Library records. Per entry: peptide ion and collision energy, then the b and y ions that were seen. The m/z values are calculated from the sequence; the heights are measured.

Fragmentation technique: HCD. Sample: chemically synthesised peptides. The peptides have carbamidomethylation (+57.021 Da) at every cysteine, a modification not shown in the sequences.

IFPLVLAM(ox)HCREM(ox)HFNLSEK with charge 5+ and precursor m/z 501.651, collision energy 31
147.113: 97.1 <y1+>
261.160: 95.4 <b2+>
276.155: 32.7 <y2+>
358.213: 22.9 <b3+>
363.187: 56.7 <y3+>
437.725: 6.4 <y7++>
476.271: 40.5 <y4+>
511.242: 9.2 <y8++>
584.253: 8.3 <y13+++>
590.314: 42.1 <y5+>
607.932: 50.4 <y14+++>
645.627: 100.0 <y15+++>
678.650: 69.3 <y16+++>
716.345: 54.6 <y17+++>
733.829: 29.1 <y11++>
737.383: 29.4 <y6+>
802.359: 40.3 <y12++>
874.442: 13.7 <y7+>
911.395: 22.7 <y14++>
967.937: 19.8 <y15++>

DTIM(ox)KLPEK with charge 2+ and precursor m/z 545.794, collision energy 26
147.113: 33.2 <y1+>
217.082: 26.6 <b2+>
276.155: 4.9 <y2+>
330.166: 11.5 <b3+>
373.208: 100.0 <y3+>
381.215: 8.3 <y6++>
437.757: 63.5 <y7++>
472.742: 2.3 <b8++>
477.201: 17.2 <b4+>
486.292: 28.1 <y4+>
488.281: 55.1 <y8++>
605.296: 11.8 <b5+>
614.387: 29.6 <y5+>
718.380: 50.5 <b6+>
761.423: 57.3 <y6+>
815.433: 3.5 <b7+>
874.507: 22.8 <y7+>
944.476: 19.2 <b8+>

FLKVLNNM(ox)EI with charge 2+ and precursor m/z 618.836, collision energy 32
132.102: 45.9 <y1+>
261.160: 55.5 <b2+>
389.255: 39.5 <b3+>
408.180: 29.5 <y3+>
415.250: 53.1 <b7++>
488.323: 100.0 <b4+>
488.760: 30.2 <y8++>
488.768: 30.2 <b8++>
522.223: 17.8 <y4+>
601.407: 77.1 <b5+>
636.266: 19.6 <y5+>
715.450: 33.9 <b6+>
749.350: 11.4 <y6+>
829.493: 54.5 <b7+>
976.513: 82.1 <y8+>
976.528: 82.1 <b8+>
1089.597: 14.4 <y9+>
1105.571: 20.3 <b9+>